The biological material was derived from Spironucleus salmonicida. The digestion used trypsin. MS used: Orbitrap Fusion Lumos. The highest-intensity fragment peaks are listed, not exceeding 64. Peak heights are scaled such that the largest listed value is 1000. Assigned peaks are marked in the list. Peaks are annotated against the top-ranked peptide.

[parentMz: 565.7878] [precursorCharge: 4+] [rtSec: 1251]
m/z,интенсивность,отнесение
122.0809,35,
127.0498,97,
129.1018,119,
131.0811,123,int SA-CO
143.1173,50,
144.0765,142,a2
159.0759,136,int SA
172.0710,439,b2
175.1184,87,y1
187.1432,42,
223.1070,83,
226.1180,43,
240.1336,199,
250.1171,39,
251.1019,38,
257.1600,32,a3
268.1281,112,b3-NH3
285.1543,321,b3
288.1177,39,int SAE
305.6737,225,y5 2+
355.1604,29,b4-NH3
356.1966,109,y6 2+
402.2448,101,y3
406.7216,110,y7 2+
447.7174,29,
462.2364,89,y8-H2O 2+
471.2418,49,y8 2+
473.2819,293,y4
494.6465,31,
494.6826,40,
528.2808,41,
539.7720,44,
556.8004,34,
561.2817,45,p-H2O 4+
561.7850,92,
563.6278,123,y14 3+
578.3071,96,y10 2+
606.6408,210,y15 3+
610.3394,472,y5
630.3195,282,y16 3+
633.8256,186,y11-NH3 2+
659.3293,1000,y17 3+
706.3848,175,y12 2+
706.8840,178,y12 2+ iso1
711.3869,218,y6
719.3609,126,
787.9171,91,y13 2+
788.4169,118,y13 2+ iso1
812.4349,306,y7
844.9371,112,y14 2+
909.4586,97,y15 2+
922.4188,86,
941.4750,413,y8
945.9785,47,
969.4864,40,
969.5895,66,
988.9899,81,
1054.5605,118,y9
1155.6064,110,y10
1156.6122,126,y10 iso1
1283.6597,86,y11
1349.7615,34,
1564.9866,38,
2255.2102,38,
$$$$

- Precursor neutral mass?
  2259.122 Da; that is (m/z − 1.00728) times 4.

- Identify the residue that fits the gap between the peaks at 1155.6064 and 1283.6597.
  Observed difference: 128.0533. Matching residue: glutamine (Q). Residue mass: 128.0586.

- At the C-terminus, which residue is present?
  Arginine, R.

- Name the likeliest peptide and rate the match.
  NGISAENYKQTIETTHANIR [0.99]